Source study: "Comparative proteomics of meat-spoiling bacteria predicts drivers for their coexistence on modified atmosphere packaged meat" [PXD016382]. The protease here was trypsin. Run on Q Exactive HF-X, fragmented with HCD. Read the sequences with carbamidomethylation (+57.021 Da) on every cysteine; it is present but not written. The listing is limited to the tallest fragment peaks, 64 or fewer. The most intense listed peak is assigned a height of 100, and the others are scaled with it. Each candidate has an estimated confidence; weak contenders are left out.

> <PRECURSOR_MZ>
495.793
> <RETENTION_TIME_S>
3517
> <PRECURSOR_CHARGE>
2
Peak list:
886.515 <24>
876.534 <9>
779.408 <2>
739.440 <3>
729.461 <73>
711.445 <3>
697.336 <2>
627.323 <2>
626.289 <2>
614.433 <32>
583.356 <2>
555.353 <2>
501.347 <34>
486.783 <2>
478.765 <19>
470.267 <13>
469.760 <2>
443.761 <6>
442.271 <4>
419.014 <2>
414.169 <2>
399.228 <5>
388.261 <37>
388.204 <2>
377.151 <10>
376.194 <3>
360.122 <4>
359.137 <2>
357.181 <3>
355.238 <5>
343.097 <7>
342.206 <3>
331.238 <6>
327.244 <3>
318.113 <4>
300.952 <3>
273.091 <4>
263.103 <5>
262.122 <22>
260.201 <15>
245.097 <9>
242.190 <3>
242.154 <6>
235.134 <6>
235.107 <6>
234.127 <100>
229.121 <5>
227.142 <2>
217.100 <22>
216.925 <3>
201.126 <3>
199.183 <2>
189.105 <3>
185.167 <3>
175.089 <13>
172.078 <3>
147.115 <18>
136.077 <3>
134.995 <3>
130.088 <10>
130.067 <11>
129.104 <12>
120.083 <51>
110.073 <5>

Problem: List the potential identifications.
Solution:
- NFDLLGALK | confident

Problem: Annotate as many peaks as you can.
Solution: 120.083 is imm(F), 129.104 is y1-H2O, 130.088 is y1-NH3, 147.115 is y1, 201.126 is DL-CO internal, 229.121 is DL internal, 234.127 is a2, 242.154 is LGA internal, 242.190 is y2-H2O, 245.097 is b2-NH3, 260.201 is y2, 262.122 is b2, 331.238 is y3, 342.206 is DLL internal, 355.238 is LLGA internal, 359.137 is b3-H2O, 360.122 is b3-NH3, 376.194 is FDL internal, 377.151 is b3, 388.261 is y4, 399.228 is DLLG internal, 486.783 is precursor-H2O^2, 501.347 is y5, 614.433 is y6, 711.445 is y7-H2O, 729.461 is y7, 876.534 is y8